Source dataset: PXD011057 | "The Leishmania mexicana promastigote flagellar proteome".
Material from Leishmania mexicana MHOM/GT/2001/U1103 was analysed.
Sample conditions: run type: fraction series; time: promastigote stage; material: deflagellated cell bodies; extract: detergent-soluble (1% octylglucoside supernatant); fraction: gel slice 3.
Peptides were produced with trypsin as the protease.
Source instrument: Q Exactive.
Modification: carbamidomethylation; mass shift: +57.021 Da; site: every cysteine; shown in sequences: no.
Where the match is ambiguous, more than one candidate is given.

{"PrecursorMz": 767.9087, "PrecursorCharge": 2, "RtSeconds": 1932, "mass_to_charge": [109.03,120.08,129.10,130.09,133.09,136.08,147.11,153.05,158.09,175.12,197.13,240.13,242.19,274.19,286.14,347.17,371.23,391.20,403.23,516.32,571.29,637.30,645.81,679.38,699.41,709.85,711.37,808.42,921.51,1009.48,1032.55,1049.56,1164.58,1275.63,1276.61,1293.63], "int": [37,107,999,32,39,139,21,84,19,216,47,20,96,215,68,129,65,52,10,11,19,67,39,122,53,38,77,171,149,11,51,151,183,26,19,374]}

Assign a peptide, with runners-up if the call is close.
LKEDQLEYLEVR
Certainty: 99%

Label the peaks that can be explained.
imm(Y) (136.08), y1-NH3 (158.09), y1 (175.12), b2 (242.19), y2 (274.19), b3 (371.23), y3 (403.23), y4 (516.32), y5 (679.38), y11++ (711.37), y6 (808.42), y7 (921.51), y8-NH3 (1032.55), y8 (1049.56), y9 (1164.58), y10-H2O (1275.63), y10-NH3 (1276.61), y10 (1293.63)

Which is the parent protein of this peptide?
Heat shock protein 83-1 (LMXM_32_0312, E9B3L2), residues 175 to 186.

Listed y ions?
y1, y2, y3, y4, y5, y6, y7, y8, y9, y10 and y11.

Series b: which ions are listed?
b2 and b3.